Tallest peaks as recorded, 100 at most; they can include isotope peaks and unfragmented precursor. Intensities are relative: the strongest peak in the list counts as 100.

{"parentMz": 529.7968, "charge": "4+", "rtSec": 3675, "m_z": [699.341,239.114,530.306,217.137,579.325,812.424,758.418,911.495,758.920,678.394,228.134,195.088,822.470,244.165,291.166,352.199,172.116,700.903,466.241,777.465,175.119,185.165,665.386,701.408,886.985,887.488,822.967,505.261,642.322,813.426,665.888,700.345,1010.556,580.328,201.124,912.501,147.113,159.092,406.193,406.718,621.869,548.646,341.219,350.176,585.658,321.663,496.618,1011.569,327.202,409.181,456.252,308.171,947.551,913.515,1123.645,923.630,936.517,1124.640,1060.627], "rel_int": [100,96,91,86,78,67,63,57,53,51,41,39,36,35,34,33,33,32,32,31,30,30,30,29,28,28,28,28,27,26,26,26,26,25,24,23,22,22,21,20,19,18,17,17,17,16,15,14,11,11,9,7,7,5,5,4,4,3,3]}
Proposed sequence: MLVEKDASLERPIQFALR (0.90)
Monoisotopic mass: 2115.1510 Da
Matched intensity: 36%
Protein match: Periphilin-1 C-terminal domain-containing protein (Pphln1-ps1, Q9CZ70)
Protein positions: 269-286
Taxon: Mus musculus
Peak identities: 175.12 y1+; 621.87 y10++; 665.39 y11++; 700.90 y12++; 758.42 y13++; 822.47 y14++; 548.65 y14+++; 886.99 y15++; 936.52 y16++; 699.34 b6-NH3+; 350.18 b6-NH3++; 217.14 a2+; 665.89 y11++ isotope; 700.35 b6-NH3+ isotope; 701.41 y12++ isotope; 758.92 y13++ isotope; 822.97 y14++ isotope; 887.49 y15++ isotope

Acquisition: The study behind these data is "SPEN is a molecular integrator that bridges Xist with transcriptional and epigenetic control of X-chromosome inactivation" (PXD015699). The biological material was derived from Mus musculus. Conditions of this sample: material: nuclear extract; extract: GFP-trap immunoprecipitate. Cleaved with trypsin. For these measurements the instrument was Q Exactive HF-X and fragmentation was done by HCD.